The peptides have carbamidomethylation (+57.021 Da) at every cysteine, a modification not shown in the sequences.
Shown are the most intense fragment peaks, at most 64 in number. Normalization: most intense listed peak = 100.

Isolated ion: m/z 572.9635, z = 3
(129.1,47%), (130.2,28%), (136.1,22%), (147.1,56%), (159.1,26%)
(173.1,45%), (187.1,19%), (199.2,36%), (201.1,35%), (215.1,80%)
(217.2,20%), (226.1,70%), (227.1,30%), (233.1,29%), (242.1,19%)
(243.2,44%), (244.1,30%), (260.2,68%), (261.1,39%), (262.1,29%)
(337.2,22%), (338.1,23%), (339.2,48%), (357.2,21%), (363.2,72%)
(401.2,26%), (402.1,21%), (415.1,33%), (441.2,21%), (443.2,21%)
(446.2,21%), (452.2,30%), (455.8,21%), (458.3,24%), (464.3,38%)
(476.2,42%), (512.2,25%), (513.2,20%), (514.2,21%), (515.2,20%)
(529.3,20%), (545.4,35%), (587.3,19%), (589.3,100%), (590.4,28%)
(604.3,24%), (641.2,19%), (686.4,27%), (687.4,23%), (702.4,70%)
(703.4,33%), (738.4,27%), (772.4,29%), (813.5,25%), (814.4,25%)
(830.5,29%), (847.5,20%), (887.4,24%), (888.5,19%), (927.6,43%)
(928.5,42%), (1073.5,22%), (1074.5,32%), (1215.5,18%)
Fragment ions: y1-H2O 129.1 | y1 147.1 | a2 233.1 | y2 262.1 | y3 363.2 | b4-H2O 401.2 | y4-H2O 458.3 | y8++ 464.3 | y4 476.2 | b5-H2O 514.2 | y5 589.3 | y5 isotope 590.4 | y6 702.4 | y6 isotope 703.4 | y7 830.5 | b8 887.4 | y8 927.6
Suggested sequence: MEASLEEPQILITDK - confident
Modifications: none; Precursor error: +2.0 ppm; Matched intensity: 34%; Cleavages seen: 8 of 14; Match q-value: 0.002; Protein's organism: Trichodesmium erythraeum; Precursor neutral mass: 1715.869 Da; Order not shown by the fragments: M1-E7

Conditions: Derived from Trichodesmium erythraeum IMS101. Sample conditions: strain: IMS101. The protease used was trypsin. Source instrument: Orbitrap Fusion. MS2 resolution: low (0.5 m/z tolerance).